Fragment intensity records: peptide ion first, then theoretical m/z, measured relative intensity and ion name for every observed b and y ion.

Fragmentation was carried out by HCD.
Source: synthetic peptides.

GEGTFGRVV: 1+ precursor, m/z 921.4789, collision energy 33
187.07 7 b2
244.09 7 b3
345.14 15 b4
373.26 4 y3
430.28 8 y4
492.21 7 b5
577.35 10 y5
678.39 5 y6
705.33 65 b7
735.41 100 y7
804.40 14 b8

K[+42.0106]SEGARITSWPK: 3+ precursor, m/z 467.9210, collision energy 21
147.11 6 y1
244.17 10 y2
258.14 14 b2
336.18 5 b6²⁺
387.19 3 b3
443.24 1 b8²⁺
479.78 3 y8²⁺
486.76 3 b9²⁺
508.29 19 y9²⁺
572.81 100 y10²⁺
579.80 4 b10²⁺
616.33 87 y11²⁺
618.32 1 y5
628.33 3 b11²⁺
972.51 4 b9

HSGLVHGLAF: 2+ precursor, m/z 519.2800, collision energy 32
166.09 7 y1
225.10 13 b2
237.12 9 y2
282.12 2 b3
316.17 28 b6²⁺
344.68 100 b7²⁺
378.72 2 y7²⁺
395.20 4 b4
401.22 31 b8²⁺
407.23 2 y8²⁺
436.74 18 b9²⁺
494.27 23 b5
544.29 8 y5
631.33 9 b6
688.35 8 b7
801.44 2 b8
813.46 4 y8
872.47 1 b9
900.49 5 y9

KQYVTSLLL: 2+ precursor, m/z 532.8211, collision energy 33
132.10 37 y1
245.19 55 y2
257.16 3 b2
420.22 5 b3
519.29 11 b4
620.34 7 b5
707.37 52 b6
820.46 100 b7
933.54 19 b8

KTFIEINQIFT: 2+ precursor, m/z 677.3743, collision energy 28
120.07 10 y1
230.15 4 b2
267.13 100 y2
366.72 2 b6²⁺
377.22 4 b3
380.22 2 y3
423.74 21 b7²⁺
487.77 56 b8²⁺
490.30 20 b4
508.28 1 y4
544.31 8 b9²⁺
619.34 22 b5
622.32 1 y5
732.43 27 b6
846.47 18 b7
974.53 95 b8
1087.61 83 b9
1234.68 3 b10

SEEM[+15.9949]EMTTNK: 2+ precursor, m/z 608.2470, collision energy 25
147.11 22 y1
217.08 95 b2
261.16 25 y2
346.12 33 b3
362.20 40 y3
435.69 2 y7²⁺
463.25 60 y4
493.16 13 b4
500.21 62 y8²⁺
564.73 11 y9²⁺
594.29 37 y5
622.20 16 b5
723.33 52 y6
753.24 12 b6
854.29 14 b7
870.37 53 y7
999.41 100 y8

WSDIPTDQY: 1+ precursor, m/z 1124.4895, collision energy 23
389.15 3 b3
502.23 4 b4
599.28 1 b5
623.27 100 y5
700.33 2 b6
736.35 4 y6
815.36 6 b7
943.42 8 b8

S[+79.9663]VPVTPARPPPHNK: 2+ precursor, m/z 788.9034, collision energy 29
147.11 2 y1
261.16 6 y2
495.27 2 y4
507.29 5 y9²⁺
557.81 7 y10²⁺
592.32 2 y5
655.87 100 y12²⁺
689.37 15 y6
705.40 10 y13²⁺
845.47 2 y7
888.43 6 b8
1013.56 25 y9
1114.61 9 y10
1213.68 4 y11
1310.73 2 y12
1316.65 2 b12